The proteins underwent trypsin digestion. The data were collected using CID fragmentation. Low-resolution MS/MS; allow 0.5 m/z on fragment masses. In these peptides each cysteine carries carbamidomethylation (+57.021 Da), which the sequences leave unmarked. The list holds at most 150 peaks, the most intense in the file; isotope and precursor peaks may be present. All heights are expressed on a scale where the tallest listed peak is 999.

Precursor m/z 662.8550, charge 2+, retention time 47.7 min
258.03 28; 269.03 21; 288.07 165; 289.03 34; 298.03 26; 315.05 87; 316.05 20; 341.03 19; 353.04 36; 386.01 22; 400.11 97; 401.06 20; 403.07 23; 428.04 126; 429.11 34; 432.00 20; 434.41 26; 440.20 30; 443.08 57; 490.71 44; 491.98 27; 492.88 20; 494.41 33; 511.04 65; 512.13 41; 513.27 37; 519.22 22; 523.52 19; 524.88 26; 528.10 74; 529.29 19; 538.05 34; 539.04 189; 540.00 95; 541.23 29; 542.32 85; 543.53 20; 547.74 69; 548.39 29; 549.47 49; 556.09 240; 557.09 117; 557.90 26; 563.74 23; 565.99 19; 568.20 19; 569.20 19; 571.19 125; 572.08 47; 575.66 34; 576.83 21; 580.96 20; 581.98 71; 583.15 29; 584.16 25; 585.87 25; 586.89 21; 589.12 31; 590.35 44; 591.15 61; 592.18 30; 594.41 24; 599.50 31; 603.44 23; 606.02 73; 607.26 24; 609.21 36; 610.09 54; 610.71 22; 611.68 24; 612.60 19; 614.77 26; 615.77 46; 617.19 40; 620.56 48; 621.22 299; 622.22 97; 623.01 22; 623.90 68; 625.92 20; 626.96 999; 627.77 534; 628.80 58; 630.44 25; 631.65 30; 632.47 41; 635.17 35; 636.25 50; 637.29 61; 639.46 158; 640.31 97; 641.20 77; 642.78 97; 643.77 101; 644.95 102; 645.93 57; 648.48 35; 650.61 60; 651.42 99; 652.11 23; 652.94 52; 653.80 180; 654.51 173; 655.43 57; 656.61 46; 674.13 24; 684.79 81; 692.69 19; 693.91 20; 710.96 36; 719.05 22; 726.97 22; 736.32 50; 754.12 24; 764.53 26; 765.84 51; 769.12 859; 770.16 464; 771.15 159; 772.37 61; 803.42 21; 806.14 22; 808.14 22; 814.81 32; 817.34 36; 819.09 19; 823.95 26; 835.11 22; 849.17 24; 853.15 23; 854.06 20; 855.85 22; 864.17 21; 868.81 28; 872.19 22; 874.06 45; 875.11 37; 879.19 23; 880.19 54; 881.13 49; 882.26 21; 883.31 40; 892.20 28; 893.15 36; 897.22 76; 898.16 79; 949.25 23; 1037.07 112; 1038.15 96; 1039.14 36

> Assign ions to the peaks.
288.07 → y2 +IR
403.07 → y3 +D
571.19 → y5 +PA
769.12 → y7 +PT
542.32 → y9++ +WQ
428.04 → b4
556.09 → b5 +Q
754.12 → b7 +PT
539.04 → b5-NH3
635.17 → b6-H2O
400.11 → a4
528.10 → a5
653.80 → prec-H2O++
429.11 → b4 M+1
557.09 → b5 M+1
572.08 → y5 M+1
770.16 → y7 M+1

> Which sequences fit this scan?
IGAWQPTPADIR
Probability correct: 99%

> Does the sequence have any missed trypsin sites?
No missed cleavages.

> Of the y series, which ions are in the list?
y2, y3, y5, y7 and y9.

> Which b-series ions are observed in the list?
b4, b5 and b7.

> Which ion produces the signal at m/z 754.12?
Peak m/z 754.12 -> b7: the first 7 residues (IGAWQPT), charge 1+.